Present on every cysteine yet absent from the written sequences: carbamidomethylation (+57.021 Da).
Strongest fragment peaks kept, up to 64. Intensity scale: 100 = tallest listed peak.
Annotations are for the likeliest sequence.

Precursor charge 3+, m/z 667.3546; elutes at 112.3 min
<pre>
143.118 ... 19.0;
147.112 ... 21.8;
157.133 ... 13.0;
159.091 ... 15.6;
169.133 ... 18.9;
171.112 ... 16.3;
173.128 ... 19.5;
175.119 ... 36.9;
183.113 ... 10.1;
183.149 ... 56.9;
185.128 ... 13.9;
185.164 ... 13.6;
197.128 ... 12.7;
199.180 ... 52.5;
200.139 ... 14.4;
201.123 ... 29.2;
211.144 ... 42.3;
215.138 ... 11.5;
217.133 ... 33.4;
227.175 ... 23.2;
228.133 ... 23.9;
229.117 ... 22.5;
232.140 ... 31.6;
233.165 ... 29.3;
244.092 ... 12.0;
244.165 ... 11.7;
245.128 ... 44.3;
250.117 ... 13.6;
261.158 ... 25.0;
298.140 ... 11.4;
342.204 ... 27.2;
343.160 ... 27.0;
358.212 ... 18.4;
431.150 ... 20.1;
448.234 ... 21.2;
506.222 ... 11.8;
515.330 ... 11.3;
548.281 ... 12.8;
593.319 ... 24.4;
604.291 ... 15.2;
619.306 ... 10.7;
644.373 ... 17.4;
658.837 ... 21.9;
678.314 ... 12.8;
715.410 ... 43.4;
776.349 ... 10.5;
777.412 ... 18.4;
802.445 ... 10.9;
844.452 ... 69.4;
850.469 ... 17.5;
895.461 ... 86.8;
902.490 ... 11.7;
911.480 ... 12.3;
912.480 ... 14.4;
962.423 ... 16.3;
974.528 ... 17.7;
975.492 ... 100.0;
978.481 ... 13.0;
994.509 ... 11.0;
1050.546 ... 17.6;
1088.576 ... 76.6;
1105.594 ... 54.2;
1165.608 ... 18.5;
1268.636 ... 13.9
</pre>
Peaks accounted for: 147.112 y(1) | 261.158 y(2) | 448.234 y(8)^2 | 227.175 b(2) | 342.204 b(3) | 895.461 b(7) | 1105.594 b(9) | 975.492 b(8)-17 | 1088.576 b(9)-17 | 199.180 a(2) | 298.140 int PEA | 343.160 int DIN | 506.222 int DINY | 548.281 int PEAHL
Proposed sequence: IIDINYYPIPEAHLSNK
Probability: 90%
PTMs: none; Chemical formula: C93H142N22O27; Monoisotopic mass: 1999.0415 Da; Error: +0.2 ppm; Intensity explained: 35%; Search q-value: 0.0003; From protein: Ribonucleoside-diphosphate reductase large subunit (Rrm1, P07742); Location: 480-496; Species: Mus musculus

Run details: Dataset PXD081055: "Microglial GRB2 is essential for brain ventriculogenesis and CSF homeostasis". Organism of origin: Mus musculus. The sample: material: whole brain; genotype: wild type (Grb2 fl/fl control). Proteolysis was carried out with trypsin. Data were collected with HCD fragmentation on Q Exactive Plus.